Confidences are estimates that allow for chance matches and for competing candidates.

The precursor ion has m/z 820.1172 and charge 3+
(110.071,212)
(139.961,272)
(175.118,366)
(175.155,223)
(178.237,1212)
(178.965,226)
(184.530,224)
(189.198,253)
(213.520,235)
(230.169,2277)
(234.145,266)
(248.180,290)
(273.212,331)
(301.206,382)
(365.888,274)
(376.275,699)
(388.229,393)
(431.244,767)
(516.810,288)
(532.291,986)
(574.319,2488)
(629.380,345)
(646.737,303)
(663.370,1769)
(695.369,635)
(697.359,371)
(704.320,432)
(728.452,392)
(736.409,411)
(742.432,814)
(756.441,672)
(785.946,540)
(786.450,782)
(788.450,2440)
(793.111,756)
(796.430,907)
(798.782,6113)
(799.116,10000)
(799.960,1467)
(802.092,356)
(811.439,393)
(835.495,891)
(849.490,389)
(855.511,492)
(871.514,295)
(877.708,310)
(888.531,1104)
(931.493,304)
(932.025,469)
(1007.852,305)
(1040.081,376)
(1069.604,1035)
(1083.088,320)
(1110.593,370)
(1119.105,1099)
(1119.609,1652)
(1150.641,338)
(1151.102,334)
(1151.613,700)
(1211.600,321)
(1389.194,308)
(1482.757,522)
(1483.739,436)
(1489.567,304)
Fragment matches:
mz,ion
799.116,prec-CH4SO(3+)+i
798.782,prec-CH4SO(3+)
230.169,tag ion
663.370,y10-CH4SO(2+)
799.960,b11(2+)
1069.604,b8
532.291,b3
796.430,y7-CH4SO
742.432,b5
431.244,b2
695.369,y10(2+)
855.511,b6
388.229,y3
849.490,b12(2+)
697.359,y6-CH4SO
175.118,y1
Peptide: (+229.16)-SNTPILVDGK(+229.16)DVM(+15.99)PEVNR
How sure: 90%
Modified residues: a TMT 6/10/11-plex tag on the N-terminus, a TMT 6/10/11-plex tag on K10 and oxidation on M13
Molecular formula: C100[13C]8H182N26[15N]2O34S
Error: -0.2 ppm
Source protein: Glucose-6-phosphate isomerase (GPI, A0ABI7XMM7)
Location: 187-204
Protein's organism: Felis catus
Precursor neutral mass: 2457.330 Da

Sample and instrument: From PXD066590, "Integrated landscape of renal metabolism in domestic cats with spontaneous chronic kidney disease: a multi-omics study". Source organism: Felis catus. Recorded for this sample: material: kidney medulla. The sample was digested using trypsin. MS used: Orbitrap Fusion Lumos.